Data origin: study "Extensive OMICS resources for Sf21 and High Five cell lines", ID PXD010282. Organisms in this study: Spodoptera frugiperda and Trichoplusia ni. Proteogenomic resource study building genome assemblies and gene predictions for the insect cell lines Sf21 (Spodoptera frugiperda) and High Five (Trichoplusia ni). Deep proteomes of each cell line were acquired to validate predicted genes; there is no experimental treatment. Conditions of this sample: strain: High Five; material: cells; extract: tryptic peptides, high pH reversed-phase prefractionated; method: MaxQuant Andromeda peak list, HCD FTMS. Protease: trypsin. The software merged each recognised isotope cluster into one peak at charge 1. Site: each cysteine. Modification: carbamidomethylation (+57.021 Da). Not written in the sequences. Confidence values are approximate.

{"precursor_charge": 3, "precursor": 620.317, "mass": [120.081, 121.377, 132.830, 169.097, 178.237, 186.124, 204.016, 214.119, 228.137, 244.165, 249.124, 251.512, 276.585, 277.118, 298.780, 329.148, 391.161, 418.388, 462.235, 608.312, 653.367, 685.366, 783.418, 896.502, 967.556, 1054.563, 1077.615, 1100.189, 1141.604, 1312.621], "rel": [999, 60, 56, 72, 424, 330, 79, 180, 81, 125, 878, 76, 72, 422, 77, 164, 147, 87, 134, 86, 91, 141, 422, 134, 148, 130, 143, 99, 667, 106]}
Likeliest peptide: FENVDISSAIAHLM[Oxidation]APK (99%)
Elemental formula: C82H131N21O26S
Matched intensity: 75%
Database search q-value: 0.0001
From protein: FACT complex subunit (LOC113504542, A0A7E5WQQ8)
Position in protein: 163-179
Organism: Trichoplusia ni
Precursor neutral mass: 1857.929 Da
Order not fixed by the main ion series: F1-E2, D5-I6, S8-A9, A11-L13, M14-A15, P16-K17
Identified fragments: 244.165 [y2], 462.235 [y4], 783.418 [y7], 896.502 [y8], 1054.563 [y10], 1141.604 [y11], 685.366 [y13²⁺], 277.118 [b2], 391.161 [b3], 249.124 [a2], 169.097 [internal AP], 186.124 [internal NV-CO], 214.119 [internal NV], 329.148 [internal NVD], 120.081 [immonium F]